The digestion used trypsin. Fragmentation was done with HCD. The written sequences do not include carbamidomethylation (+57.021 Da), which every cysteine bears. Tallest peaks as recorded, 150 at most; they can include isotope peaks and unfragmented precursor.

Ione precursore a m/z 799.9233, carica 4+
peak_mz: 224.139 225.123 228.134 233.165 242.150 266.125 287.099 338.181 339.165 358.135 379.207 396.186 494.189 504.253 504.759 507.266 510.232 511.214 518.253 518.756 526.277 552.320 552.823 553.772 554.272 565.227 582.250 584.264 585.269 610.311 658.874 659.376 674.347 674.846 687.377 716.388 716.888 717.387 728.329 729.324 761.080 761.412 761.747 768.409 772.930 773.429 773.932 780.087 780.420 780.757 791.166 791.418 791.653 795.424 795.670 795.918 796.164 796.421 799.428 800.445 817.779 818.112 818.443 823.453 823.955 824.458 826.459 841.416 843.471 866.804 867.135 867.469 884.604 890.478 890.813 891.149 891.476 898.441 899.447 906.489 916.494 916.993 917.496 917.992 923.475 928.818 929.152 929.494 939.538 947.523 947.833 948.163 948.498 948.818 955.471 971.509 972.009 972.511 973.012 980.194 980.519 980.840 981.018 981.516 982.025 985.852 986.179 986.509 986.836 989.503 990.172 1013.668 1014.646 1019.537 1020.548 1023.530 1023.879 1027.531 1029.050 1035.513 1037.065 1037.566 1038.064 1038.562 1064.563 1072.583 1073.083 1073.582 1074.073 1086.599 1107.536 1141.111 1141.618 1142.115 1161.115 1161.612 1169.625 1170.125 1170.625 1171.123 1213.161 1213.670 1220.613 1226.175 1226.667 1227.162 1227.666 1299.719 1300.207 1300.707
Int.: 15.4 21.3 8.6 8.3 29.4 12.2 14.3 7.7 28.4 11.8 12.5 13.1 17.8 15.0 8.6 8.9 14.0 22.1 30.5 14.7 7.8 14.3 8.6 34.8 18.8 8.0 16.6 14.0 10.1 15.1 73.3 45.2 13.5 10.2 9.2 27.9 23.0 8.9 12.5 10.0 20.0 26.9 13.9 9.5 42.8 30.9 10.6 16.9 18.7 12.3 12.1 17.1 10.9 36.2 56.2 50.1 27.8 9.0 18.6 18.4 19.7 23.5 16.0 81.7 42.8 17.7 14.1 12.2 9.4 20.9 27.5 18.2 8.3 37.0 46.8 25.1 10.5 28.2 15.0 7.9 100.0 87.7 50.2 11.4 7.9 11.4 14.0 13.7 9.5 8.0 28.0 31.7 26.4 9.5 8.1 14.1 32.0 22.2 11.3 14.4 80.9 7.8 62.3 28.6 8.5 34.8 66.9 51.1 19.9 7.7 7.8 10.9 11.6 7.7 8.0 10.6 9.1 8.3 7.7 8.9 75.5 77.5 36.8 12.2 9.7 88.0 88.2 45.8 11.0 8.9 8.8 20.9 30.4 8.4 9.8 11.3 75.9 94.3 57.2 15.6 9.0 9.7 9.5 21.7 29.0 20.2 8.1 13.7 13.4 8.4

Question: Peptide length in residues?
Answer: Residue count: 28.

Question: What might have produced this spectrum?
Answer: QLNGDAFIGHALQWTLDNVFLSTPNLRR
Posterior probability: 99%

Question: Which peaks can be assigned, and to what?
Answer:
- 916.49: y15^2
- 1170.13: y20^2 M+1
- 1073.08: y18^2 M+1
- 1072.58: y18^2
- 916.99: y15^2 M+1
- 823.45: y14^2
- 980.52: y16^2
- 1037.57: y17^2 M+1
- 1169.63: y20^2
- 1037.07: y17^2
- 658.87: y11^2
- 986.18: y26^3 M+1
- 981.02: y16^2 M+1
- 1170.63: y20^2 M+2
- 795.67: prec-17^4
- 986.51: y26^3 M+2
- 917.50: y15^2 M+2
- 795.92: prec-17^4 M+1
- 890.81: y23^3 M+1
- 1073.58: y18^2 M+2
- 659.38: y11^2 M+1
- 823.96: y14^2 M+1
- 772.93: y13^2
- 890.48: y23^3
- 1038.06: y17^2 M+2
- 795.42: prec-18^4
- 553.77: b11-18^2
- 985.85: y26^3
- 972.01: y16-17^2
- 948.16: y25^3 M+1
- 773.43: y13^2 M+1
- 518.25: b10-18^2
- 1141.62: y19^2 M+1
- 242.15: b2
- 1226.67: y21^2 M+1
- 981.52: y16^2 M+2
- 339.17: b3-17
- 898.44: b9-18
- 947.83: y25^3
- 716.39: y12^2
- 796.16: prec-17^4 M+2
- 867.14: y22^3 M+1
- 761.41: y19^3 M+1
- 948.50: y25^3 M+2
- 891.15: y23^3 M+2
- 818.11: y21^3 M+1
- 716.89: y12^2 M+1
- 972.51: y16-17^2 M+1
- 511.21: b5-17
- 1226.18: y21^2
- 225.12: b2-17
- 866.80: y22^3
- 1141.11: y19^2
- 1227.16: y21^2 M+2
- 761.08: y19^3
- 986.84: y26^3 M+3
- 817.78: y21^3
- 554.27: b11-18^2 M+1
- 780.42: y20^3 M+1
- 867.47: y22^3 M+2
- 824.46: y14^2 M+2
- 780.09: y20^3
- 582.25: b6-17
- 818.44: y21^3 M+2
- 1171.12: y20^2 M+3
- 224.14: b2-18
- 610.31: b12-18^2
- 899.45: b9-18 M+1
- 518.76: b10-18^2 M+1
- 287.10: internal NGD
- 552.32: y9^2
- 826.46: y7-17
- 971.51: y16-18^2
- 510.23: b5-18
- 929.15: y24^3 M+1
- 761.75: y19^3 M+2
- 929.49: y24^3 M+2
- 1299.72: y22^2
- 674.35: b13-18^2
- 396.19: b4-17
- 379.21: internal IGHA
- 728.33: b7-18
- 780.76: y20^3 M+2
- 841.42: b8-18
- 1038.56: y17^2 M+3
- 266.13: internal GHA
- 358.14: internal NGDA
- 917.99: y15^2 M+3
- 928.82: y24^3
- 1161.61: y20-17^2 M+1
- 973.01: y16-17^2 M+2
- 1023.53: y27^3
- 773.93: y13^2 M+2
- 891.48: y23^3 M+3
- 674.85: b13-18^2 M+1
- 1161.12: y20-17^2
- 1220.61: b12-17
- 939.54: y8-17
- 843.47: y7
- 796.42: prec-17^4 M+3
- 1035.51: b10-18
- 717.39: y12^2 M+2
- 1086.60: y9-17
- 1107.54: b11-17
- 228.13: internal LN
- 552.82: y9^2 M+1
- 982.03: y16^2 M+3
- 1142.12: y19^2 M+2
- 1227.67: y21^2 M+3
- 338.18: b3-18